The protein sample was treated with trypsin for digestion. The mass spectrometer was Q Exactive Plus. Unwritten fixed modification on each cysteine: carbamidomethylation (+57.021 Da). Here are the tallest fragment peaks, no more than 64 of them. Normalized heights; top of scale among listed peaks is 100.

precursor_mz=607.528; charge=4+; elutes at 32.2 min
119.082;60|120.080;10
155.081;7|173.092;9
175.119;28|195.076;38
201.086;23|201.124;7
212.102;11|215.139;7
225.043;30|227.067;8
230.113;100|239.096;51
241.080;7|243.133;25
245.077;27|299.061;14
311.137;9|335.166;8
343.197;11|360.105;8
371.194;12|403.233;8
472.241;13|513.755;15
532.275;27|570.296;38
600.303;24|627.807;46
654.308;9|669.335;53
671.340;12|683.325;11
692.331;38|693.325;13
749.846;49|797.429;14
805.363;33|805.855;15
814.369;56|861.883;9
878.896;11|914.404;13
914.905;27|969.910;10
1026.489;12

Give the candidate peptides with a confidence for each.
TQLEQAEEDEDLNDKHEVER
Chance of being right: 99%

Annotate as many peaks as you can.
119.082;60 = ?|120.080;10 = ?
155.081;7 = ?|173.092;9 = internal-AE-CO
175.119;28 = y1|195.076;38 = ?
201.086;23 = internal-AE|201.124;7 = ?
212.102;11 = b2-H2O|215.139;7 = internal-LE-CO
225.043;30 = ?|227.067;8 = internal-ED-H2O
230.113;100 = b2|239.096;51 = ?
241.080;7 = ?|243.133;25 = internal-LE
245.077;27 = internal-ED|299.061;14 = ?
311.137;9 = ?|335.166;8 = y5++
343.197;11 = b3|360.105;8 = internal-DED
371.194;12 = internal-QLE|403.233;8 = y3
472.241;13 = b4|513.755;15 = y8++
532.275;27 = y4|570.296;38 = y9++
600.303;24 = b5|627.807;46 = y10++
654.308;9 = b6-NH3|669.335;53 = y5
671.340;12 = b6|683.325;11 = y11-H2O++
692.331;38 = y11++|693.325;13 = ?
749.846;49 = y12++|797.429;14 = y6
805.363;33 = y13-H2O++|805.855;15 = y13-NH3++
814.369;56 = y13++|861.883;9 = ?
878.896;11 = y14++|914.404;13 = y15++
914.905;27 = y15++ isotope|969.910;10 = y16-NH3++
1026.489;12 = y8

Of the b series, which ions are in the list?
b2, b3, b4, b5 and b6.